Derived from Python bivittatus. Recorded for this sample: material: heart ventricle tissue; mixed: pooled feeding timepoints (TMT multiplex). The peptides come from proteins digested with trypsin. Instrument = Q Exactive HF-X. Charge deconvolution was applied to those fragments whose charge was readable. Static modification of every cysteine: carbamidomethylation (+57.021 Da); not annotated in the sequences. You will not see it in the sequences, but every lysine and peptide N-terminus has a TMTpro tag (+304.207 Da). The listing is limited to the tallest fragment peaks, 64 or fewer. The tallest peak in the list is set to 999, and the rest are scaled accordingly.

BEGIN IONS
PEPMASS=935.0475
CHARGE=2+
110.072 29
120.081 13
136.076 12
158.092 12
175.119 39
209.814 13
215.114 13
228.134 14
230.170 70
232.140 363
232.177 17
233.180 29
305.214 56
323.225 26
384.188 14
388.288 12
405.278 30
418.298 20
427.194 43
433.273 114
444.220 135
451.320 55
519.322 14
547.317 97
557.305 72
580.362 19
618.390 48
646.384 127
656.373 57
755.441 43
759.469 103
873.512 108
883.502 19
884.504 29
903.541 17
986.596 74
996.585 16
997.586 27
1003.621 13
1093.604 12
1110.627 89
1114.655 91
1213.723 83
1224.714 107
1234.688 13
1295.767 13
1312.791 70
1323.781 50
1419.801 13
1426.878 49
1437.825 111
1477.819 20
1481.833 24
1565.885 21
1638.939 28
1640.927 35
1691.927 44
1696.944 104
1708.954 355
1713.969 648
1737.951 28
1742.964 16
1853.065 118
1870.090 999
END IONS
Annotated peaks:
158.092 y1-NH3
175.119 y1
215.114 y2-NH3
232.140 y2
305.214 intact tag
405.278 a1
427.194 y4-NH3
433.273 b1
444.220 y4
519.322 a2
547.317 b2
557.305 y5
618.390 a3
646.384 b3
656.373 y6
755.441 y7
759.469 b4
873.512 b5
883.502 y8
986.596 b6
996.585 y9
1093.604 y10-NH3
1110.627 y10
1114.655 b7
1213.723 b8
1295.767 b9-NH3
1312.791 b9
1419.801 y13-NH3
Top hit: QNVLNLQVVLPDGR 99%
PTMs: only the fixed ones | Molecular formula: C76[13C]7H142N22[15N]2O24 | Monoisotopic mass: 1868.0804 Da | Explained intensity: 38% | Bonds covered: 12 of 13 | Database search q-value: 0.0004 | From protein: Probable D-lactate dehydrogenase, mitochondrial (LDHD, A0A9F2NR12) | Measured neutral mass: 1868.080 Da | Residues the ladder does not order: P11-D12